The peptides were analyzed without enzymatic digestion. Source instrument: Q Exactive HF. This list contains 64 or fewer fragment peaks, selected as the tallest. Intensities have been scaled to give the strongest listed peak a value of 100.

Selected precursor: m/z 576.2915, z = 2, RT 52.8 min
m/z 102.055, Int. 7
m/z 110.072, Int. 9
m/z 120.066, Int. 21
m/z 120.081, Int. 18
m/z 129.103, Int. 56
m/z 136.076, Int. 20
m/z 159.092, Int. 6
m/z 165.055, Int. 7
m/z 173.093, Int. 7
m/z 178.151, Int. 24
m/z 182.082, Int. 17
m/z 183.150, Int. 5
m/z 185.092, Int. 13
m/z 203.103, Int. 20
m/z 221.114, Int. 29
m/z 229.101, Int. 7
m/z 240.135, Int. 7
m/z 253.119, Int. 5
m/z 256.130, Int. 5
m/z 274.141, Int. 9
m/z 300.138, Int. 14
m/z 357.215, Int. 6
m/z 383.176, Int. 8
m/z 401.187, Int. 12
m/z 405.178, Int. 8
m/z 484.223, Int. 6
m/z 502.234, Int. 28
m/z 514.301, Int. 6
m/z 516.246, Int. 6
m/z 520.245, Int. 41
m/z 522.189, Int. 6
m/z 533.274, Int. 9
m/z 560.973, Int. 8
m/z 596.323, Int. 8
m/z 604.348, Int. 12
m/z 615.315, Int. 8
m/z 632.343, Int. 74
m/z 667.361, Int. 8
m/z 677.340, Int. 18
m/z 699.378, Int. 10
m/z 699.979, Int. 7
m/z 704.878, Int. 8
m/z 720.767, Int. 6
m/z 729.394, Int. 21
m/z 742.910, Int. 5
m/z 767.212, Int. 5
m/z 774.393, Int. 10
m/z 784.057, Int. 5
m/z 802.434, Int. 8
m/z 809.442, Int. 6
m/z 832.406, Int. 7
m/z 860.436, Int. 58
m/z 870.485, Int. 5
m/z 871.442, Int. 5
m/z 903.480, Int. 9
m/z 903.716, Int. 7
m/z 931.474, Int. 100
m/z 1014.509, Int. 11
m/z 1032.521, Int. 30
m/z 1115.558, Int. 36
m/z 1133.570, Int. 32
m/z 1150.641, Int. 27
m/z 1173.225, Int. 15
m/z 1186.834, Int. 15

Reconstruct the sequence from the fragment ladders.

The neutral mass of the precursor (m/z 576.2915, 2+) is 1150.568 Da.

y ladder (C-terminus first), start = water + proton (19.018):
y1 120.066: +101.048 = T
y2 221.114: +101.048 = T
y? 520.245: +299.131 = an open gap
From the final y ion to the full peptide (MH+): 631.33 = an open gap

b series, read from the N-terminus, beginning at a proton (1.007):
b? 533.274: +532.267 = an open gap
b? 632.343: +99.069 = V
b? 729.394: +97.051 = P
b? 860.436: +131.042 = M
b? 931.474: +71.038 = A
b? 1032.521: +101.047 = T
Remaining mass between the last b ion and MH+ - H2O: 101.04 = T

Result: (532.267 Da)VPMATT, incomplete where a mass is shown.

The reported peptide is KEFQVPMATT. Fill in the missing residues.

KEFQ accounts for the 532.267 gap (calc. 532.265).
Total: 1150.569 Da calculated, 1150.568 Da from the precursor.

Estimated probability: 0.99
Explained peaks: y1 120.066, y2 221.114, y5 520.245, b4 533.274, b5 632.343, b6 729.394, b7 860.436, b8 931.474, b9 1032.521, y1-H2O 102.055, y2-H2O 203.103, y3-H2O 274.141, y4-H2O 405.178, y5-H2O 502.234, b2-H2O 240.135, b4-NH3 516.246, b5-NH3 615.315, b9-H2O 1014.509, a5 604.348, a8 903.480, internal AT 173.093, internal PM 229.101, internal PMA 300.138, internal PMAT 401.187, imm(F) 120.081